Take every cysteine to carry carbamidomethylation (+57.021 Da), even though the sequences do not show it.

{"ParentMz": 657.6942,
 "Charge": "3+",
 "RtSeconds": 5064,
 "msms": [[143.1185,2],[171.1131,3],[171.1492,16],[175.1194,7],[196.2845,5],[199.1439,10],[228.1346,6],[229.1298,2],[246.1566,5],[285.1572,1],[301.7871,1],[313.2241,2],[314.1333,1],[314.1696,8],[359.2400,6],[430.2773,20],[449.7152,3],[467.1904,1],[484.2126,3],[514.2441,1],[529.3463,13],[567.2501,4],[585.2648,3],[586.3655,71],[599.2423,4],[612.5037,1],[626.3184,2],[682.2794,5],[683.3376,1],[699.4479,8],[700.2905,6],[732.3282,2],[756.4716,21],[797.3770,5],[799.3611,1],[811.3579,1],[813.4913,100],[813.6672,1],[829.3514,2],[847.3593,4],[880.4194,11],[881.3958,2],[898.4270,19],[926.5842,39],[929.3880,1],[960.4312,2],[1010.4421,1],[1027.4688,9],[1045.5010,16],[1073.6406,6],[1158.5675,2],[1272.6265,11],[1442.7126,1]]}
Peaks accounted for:
- 175.1194: y1
- 246.1566: y2
- 359.2400: y3
- 430.2773: y4
- 529.3463: y5
- 586.3655: y6
- 699.4479: y7
- 756.4716: y8
- 813.4913: y9
- 926.5842: y10
- 1073.6406: y11
- 199.1439: b2
- 314.1696: b3
- 626.3184: b7
- 683.3376: b8
- 797.3770: b9
- 898.4270: b10
- 1045.5010: b11
- 1158.5675: b12
- 1272.6265: b14
- 1442.7126: b16
- 229.1298: y2-NH3
- 880.4194: b10-H2O
- 881.3958: b10-NH3
- 1027.4688: b11-H2O
- 171.1492: a2
- 143.1185: LG-CO internal
- 171.1131: LG internal
- 228.1346: LGG internal
- 285.1572: GGLG internal
- 314.1333: DPT internal
- 484.2126: PTGGGN internal
Proposed peptide: VVDPTGGGNTFLGGLGVALAR (secure)
PTMs: none
Molecular formula: C87H143N25O27
Theoretical neutral mass: 1970.0585 Da
Precursor mass error: +1.1 ppm
Explained intensity: 89%
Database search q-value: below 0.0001
Taxon: Sordaria macrospora

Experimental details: Taxon: Sordaria macrospora. Sample details: strain: R19027 (wild type); genotype: wild type; genome: PRJNA391581; material: mycelium; time: 7 days; medium: BMM liquid medium; method: trypsin digestion, pH 8. Digestion of the proteins employed trypsin.